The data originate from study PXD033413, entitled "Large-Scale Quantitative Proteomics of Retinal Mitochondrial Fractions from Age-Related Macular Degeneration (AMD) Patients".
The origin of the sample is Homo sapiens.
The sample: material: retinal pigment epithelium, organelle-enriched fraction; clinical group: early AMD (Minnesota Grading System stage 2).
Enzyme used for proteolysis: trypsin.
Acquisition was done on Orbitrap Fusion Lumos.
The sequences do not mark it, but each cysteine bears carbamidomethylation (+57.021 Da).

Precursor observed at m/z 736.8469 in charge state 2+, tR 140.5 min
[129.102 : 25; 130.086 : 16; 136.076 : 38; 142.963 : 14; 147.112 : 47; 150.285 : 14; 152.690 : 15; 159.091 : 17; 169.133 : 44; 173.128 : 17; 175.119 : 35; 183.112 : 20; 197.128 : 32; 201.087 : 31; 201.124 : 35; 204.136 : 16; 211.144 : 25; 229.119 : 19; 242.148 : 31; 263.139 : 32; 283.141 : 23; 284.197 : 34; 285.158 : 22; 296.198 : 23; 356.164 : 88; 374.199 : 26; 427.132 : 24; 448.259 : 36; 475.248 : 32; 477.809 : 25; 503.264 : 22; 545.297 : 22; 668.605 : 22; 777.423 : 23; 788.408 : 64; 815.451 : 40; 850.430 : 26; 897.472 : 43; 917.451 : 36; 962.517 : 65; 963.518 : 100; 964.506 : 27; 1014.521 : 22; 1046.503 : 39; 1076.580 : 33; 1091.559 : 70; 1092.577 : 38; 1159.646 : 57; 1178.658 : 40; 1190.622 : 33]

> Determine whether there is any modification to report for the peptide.
Yes; cyclisation to pyroglutamate on the N-terminus.

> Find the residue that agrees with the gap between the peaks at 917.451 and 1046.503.
Subtraction gives 129.052, which matches the residue mass of glutamate (E) (129.043).

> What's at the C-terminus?
Lysine [K].

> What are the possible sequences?
[Gln->pyro-Glu]-QLMAEEGPWGLMK, probability 99%

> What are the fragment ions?
356.164: b3 | 788.408: y7 | 147.112: y1 | 1046.503: y9 | 917.451: y8 | 448.259: y4 | 197.128: a2 | 129.102: y1-18 | 159.091: imm W | 130.086: y1-17